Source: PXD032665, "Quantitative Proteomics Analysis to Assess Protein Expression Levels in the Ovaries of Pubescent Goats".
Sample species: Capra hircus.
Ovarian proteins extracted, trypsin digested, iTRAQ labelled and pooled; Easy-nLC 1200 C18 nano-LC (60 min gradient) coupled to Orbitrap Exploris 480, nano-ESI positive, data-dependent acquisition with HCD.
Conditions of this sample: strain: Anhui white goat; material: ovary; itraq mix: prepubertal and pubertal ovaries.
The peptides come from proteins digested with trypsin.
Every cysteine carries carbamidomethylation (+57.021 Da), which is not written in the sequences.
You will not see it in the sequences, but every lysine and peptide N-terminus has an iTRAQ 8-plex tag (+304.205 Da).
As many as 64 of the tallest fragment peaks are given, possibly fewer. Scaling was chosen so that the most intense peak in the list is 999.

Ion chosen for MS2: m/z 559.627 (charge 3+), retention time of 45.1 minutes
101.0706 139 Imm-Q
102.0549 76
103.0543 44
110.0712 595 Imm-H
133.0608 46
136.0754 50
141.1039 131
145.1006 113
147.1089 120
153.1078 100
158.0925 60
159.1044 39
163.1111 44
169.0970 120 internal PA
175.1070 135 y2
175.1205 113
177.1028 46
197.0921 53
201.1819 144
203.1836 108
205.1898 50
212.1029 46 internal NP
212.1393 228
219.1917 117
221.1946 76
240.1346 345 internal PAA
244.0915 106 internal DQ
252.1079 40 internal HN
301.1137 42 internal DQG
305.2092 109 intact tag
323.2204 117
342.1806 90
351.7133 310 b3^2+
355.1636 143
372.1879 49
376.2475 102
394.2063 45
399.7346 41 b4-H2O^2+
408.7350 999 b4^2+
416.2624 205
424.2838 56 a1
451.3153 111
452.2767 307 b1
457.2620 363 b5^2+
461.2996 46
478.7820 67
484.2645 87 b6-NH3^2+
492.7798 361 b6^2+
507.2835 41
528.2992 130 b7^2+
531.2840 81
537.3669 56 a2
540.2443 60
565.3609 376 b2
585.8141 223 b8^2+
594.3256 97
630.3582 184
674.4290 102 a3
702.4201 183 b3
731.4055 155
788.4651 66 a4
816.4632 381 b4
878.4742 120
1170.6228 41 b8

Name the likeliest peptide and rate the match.
FLHNPAADQGFVG
ID confidence: almost certain
Lower-ranked matches: nothing close

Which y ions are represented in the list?
y2.

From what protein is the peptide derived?
Methanethiol oxidase (A0A8C2QRU5), residues 478 to 490; the same sequence is also encoded elsewhere (other genes: 4).

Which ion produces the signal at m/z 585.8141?
The signal at m/z 585.8141 is annotated b8^2+: the first 8 residues (FLHNPAAD), charge 2+.

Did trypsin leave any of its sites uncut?
Missed cleavages: none.